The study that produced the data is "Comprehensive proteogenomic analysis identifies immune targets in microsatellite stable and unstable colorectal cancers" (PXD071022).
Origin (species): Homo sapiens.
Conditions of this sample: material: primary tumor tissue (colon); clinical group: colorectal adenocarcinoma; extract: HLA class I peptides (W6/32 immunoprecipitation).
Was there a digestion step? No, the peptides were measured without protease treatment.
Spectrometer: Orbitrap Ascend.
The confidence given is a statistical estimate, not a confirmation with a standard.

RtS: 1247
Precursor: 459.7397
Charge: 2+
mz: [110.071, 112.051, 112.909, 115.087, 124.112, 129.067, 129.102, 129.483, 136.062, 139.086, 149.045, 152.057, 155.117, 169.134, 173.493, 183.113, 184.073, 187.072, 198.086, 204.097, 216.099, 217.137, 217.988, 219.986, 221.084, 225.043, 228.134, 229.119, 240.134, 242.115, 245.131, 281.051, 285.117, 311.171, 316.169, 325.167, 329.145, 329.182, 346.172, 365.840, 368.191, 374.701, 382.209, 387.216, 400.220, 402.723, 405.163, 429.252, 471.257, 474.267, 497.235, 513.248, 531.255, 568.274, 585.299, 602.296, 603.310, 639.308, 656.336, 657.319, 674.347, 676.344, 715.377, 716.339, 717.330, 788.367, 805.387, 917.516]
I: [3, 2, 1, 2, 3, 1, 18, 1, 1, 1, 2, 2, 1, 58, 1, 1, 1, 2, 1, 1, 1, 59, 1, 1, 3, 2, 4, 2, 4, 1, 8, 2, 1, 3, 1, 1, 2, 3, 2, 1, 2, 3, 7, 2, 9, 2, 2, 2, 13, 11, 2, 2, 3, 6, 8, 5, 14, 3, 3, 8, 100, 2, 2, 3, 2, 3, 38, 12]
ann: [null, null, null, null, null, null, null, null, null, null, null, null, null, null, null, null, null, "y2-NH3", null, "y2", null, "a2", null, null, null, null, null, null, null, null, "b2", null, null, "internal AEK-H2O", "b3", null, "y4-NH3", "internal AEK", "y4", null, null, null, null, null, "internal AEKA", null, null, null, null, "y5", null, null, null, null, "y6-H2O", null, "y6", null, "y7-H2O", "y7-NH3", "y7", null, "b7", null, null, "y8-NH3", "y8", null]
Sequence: IMAEKAANA
Confidence in the match: firm, 99%
Modifications: none; Calculated mass: 917.4641 Da; Mass error: +0.9 ppm; Backbone bonds with an ion: 6 of 8; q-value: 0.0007; Protein: Deoxynucleotidyltransferase terminal-interacting protein 2 (DNTTIP2, Q5QJE6); Residues: 735-743; Species: Homo sapiens; Observed mass: 917.465 Da; Residues the ladder does not order: N8-A9